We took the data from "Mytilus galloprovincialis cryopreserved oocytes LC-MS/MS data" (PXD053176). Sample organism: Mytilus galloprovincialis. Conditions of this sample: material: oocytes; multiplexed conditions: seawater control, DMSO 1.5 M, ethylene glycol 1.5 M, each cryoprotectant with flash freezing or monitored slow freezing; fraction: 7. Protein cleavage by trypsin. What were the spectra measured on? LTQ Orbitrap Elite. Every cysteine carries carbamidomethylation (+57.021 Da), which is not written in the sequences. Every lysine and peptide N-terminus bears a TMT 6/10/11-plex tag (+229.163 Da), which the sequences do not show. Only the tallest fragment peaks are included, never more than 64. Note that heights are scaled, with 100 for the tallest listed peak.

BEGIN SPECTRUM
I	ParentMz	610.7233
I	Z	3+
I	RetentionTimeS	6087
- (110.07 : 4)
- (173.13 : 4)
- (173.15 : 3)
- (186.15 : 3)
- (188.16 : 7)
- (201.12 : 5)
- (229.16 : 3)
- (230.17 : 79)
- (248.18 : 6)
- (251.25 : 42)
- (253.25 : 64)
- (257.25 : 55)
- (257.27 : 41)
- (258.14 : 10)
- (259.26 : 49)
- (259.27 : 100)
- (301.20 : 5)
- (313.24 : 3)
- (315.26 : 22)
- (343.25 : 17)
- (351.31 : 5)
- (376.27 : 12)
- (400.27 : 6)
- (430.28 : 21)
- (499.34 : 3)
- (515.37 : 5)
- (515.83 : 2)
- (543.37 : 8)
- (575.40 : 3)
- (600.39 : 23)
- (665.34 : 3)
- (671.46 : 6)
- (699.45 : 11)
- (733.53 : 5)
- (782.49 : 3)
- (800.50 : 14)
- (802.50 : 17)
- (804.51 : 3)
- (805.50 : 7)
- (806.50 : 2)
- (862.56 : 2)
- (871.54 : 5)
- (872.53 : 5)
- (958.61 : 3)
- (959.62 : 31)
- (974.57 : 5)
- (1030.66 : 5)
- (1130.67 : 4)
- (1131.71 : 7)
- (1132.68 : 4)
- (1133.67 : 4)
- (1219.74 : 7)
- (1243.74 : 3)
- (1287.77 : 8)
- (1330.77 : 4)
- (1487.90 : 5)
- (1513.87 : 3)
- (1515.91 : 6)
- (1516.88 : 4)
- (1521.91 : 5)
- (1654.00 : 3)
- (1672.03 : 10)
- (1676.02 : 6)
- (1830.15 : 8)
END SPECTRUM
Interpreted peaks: 230.17 -> whole tag, 258.14 -> internal-SIG, 315.26 -> a1, 343.25 -> b1, 376.27 -> y1, 430.28 -> b2, 515.37 -> a3, 515.83 -> y5^2+, 543.37 -> b3, 600.39 -> b4, 671.46 -> a5, 699.45 -> b5, 733.53 -> y2, 782.49 -> b6-H2O, 800.50 -> b6, 862.56 -> y3, 871.54 -> b7, 959.62 -> y4, 1030.66 -> y5, 1131.71 -> y6, 1487.90 -> y10, 1830.15 -> p
Peptide: ISIGVTAPEKK - 0.99
Formula: C75[13C]12H151N16[15N]3O22
Intensity explained: 36%
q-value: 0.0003